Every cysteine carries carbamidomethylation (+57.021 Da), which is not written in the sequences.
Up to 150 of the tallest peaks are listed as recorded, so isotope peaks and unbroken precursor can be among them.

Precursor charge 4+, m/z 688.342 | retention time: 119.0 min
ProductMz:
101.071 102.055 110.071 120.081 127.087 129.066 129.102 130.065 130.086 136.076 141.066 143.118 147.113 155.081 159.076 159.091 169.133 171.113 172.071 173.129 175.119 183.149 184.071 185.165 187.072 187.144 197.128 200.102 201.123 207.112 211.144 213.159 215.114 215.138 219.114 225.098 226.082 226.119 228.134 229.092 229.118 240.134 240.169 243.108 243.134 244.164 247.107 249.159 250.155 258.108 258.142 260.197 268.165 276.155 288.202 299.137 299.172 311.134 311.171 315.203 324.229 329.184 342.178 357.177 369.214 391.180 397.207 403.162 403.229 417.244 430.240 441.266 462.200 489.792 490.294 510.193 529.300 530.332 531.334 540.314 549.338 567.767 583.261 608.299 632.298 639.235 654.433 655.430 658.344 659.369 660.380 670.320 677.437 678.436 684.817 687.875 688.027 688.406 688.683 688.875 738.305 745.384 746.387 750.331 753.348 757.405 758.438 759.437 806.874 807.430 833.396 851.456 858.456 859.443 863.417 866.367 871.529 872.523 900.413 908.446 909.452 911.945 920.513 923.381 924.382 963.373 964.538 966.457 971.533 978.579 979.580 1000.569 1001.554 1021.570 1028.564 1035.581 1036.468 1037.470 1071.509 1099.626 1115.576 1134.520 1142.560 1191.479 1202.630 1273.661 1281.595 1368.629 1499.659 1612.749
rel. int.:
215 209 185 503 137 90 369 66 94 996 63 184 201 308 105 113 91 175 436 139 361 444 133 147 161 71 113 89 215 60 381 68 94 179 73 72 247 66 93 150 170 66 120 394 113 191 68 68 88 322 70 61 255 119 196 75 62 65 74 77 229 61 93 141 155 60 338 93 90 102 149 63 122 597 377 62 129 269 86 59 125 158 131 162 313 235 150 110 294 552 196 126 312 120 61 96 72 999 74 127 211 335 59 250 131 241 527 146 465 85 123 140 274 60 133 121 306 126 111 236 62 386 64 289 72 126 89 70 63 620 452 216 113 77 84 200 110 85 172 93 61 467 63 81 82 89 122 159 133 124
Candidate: NHEEEVQGLEAQIASSGLTVEVDAPK - 90%
Molecular formula: C116H188N32O45; Calculated monoisotopic mass: 2749.3406 Da; Bond coverage: 19 of 25; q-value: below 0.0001; Organism: Mus musculus; Order taken from the database: N1-E4, A11-I13, V22-D23
Annotated peaks: 101.071 = imm(Q), 102.055 = imm(E), 110.071 = imm(H), 129.102 = y1-18, 130.086 = y1-17, 147.113 = y1, 244.164 = y2, 315.203 = y3, 462.200 = b8^2, 510.193 = b4, 529.300 = y5, 583.261 = b10^2, 639.235 = b5, 658.344 = y6, 738.305 = b6, 757.405 = y7, 858.456 = y8, 866.367 = b7, 923.381 = b8, 924.382 = b8+i, 971.533 = y9, 1028.564 = y10, 1036.468 = b9, 1115.576 = y11, 1202.630 = y12, 1273.661 = y13
Apparently also in the isolation window: NGAPIIMSFPHFYQADEK, charge 3, m/z 689.00; its peaks: 172.071 = b2, 243.108 = b3, 276.155 = y2, 391.180 = y3, 900.413 = y7, 1037.470 = y8, 1134.520 = y9, 1281.595 = y10, 1368.629 = y11, 1499.659 = y12, 1612.749 = y13

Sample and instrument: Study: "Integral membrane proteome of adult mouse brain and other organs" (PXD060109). The sample was prepared from Mus musculus. The digesting enzyme was trypsin.